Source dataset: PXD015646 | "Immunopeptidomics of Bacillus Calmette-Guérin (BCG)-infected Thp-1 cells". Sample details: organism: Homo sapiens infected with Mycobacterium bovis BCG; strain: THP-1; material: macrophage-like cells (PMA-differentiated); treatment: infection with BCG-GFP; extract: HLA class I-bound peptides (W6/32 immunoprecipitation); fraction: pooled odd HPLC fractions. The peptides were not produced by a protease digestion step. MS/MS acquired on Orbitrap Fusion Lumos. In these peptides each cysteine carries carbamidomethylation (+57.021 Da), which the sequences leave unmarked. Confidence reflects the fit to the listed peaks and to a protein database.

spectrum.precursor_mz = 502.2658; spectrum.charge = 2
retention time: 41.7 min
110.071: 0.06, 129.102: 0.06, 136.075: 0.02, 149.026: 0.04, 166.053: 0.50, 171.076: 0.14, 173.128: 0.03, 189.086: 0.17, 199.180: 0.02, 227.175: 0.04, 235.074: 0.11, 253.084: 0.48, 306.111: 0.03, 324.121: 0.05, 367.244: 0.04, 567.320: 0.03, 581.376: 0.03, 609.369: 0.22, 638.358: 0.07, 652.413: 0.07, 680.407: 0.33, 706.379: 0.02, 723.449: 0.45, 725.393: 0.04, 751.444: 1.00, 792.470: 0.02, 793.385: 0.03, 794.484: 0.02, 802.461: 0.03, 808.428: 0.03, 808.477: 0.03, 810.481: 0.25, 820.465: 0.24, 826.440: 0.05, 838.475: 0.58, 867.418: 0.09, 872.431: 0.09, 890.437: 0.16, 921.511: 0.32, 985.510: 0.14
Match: LPRIEAASM[Oxidation]
How sure: very high, 99%
Lower-ranked matches: none found
Modified residues: oxidation on M9
Precursor error: +0.2 ppm
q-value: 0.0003
Observed mass: 1002.517 Da
Residues the ladder does not order: I4-E5
Labelled peaks: y1 166.053; y2 253.084; y3 324.121; y7 793.385; y8 890.437; b3 367.244; b5 609.369; b6 680.407; b7 751.444; b8 838.475; y2-CH4SO 189.086; y2-H2O 235.074; y3-H2O 306.111; y8-CH4SO 826.440; y8-H2O 872.431; b8-H2O 820.465; a5 581.376; a6 652.413; a7 723.449; a8 810.481; int(PRIEA) 567.320; int(PRIEAA) 638.358